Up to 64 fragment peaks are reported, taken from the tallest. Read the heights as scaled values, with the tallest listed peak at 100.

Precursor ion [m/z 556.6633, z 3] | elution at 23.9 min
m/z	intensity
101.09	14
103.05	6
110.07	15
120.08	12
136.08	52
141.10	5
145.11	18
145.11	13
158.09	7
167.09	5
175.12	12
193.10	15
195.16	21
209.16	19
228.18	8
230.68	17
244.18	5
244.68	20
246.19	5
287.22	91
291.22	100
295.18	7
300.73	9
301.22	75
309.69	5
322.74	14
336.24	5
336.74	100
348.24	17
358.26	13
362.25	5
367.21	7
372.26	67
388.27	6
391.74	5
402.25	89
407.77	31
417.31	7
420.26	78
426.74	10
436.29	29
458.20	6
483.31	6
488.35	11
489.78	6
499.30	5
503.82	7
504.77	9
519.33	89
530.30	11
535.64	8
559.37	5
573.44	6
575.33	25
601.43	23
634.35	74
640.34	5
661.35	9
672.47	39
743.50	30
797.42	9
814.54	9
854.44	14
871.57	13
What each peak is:
136.08  imm(Y)
209.16  b1^2
244.68  b2^2
291.22  y1
301.22  b3^2
336.74  b4^2
372.26  b5^2
402.25  y2-H2O
407.77  b6^2
417.31  b1
420.26  y2
436.29  b7^2
488.35  b2
519.33  y3
573.44  a3
575.33  b9^2
601.43  b3
634.35  y4
672.47  b4
743.50  b5
797.42  y5
814.54  b6
854.44  y6
871.57  b7
Peptide: (+144.10)-K(+144.10)ALAAAGYDVEK(+144.10) - 0.99
Monoisotopic mass: 1666.9619 Da | Error: +3.7 ppm | Bond coverage: 11 of 11 | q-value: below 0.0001 | Order taken from the database: none

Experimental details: The biological material was derived from Homo sapiens. Pooled tissue disrupted in liquid nitrogen, lysed in 0.5% SDS/100 mM TEAB, BCA assay; serum pooled and depleted with MARS-14 column; iTRAQ labelling; LC-MS/MS on LTQ Orbitrap. Recorded for this sample: material: brain vessel tissue; groups in itraq mix: control and three intracranial aneurysm subgroups (pooled). Digestion: trypsin. Spectra were acquired by HCD fragmentation; the instrument was LTQ Orbitrap.